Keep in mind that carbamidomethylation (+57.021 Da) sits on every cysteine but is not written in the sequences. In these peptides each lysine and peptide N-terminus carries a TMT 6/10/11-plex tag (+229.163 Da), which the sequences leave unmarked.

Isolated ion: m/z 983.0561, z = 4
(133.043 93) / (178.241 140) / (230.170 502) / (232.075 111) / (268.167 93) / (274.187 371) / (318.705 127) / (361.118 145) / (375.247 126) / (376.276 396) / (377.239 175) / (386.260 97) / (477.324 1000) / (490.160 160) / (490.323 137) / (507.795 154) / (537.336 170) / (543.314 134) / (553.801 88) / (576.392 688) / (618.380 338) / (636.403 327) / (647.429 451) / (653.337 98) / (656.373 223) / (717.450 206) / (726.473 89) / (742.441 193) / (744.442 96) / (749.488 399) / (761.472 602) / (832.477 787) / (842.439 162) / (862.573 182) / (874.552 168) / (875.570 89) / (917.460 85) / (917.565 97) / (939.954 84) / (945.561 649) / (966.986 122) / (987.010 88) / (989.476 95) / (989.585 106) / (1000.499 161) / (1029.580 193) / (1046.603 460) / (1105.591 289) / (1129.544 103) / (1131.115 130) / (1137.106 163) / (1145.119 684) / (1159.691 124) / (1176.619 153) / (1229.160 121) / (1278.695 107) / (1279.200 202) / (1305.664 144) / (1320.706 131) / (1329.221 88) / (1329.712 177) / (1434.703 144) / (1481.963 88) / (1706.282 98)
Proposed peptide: FIQVDICAEELGNNVKPAVTLLGDINAVTK, 99%
Formula: C167[13C]12H297N40[15N]3O52S
Calculated mass: 3928.1952 Da
Precursor mass error: +0.0 ppm
Bonds covered: 23 of 29
From protein: 2-hydroxyacyl-CoA lyase (HACL1, A0ABI7ZXF7)
Residues: 304-333
Observed mass: 3928.195 Da
Peaks accounted for: [(376.276, "y1"), (477.324, "y2"), (576.392, "y3"), (647.429, "y4"), (761.472, "y5"), (874.552, "y6"), (989.585, "y7"), (1046.603, "y8"), (1159.691, "y9"), (377.239, "b1"), (490.323, "b2"), (618.380, "b3"), (717.450, "b4"), (832.477, "b5"), (945.561, "b6"), (1105.591, "b7"), (1176.619, "b8"), (1305.664, "b9"), (1434.703, "b10"), (1145.119, "b16++"), (1229.160, "b18++"), (1278.695, "b19++"), (1329.221, "b20++"), (744.442, "y5-NH3"), (1029.580, "y8-NH3"), (1320.706, "b20-NH3++"), (917.565, "a6"), (232.075, "int. CA"), (268.167, "int. PAV"), (361.118, "int. CAE"), (490.160, "int. CAEE"), (133.043, "C(cam) immonium"), (230.170, "whole tag"), (1279.200, "b19++ isotope"), (1329.712, "b20++ isotope")]

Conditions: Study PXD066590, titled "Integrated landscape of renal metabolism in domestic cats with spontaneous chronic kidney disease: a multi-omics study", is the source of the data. Material from Felis catus was analysed. Experimental condition: material: kidney medulla. Proteins were proteolysed with trypsin. Spectrometer: Orbitrap Fusion Lumos.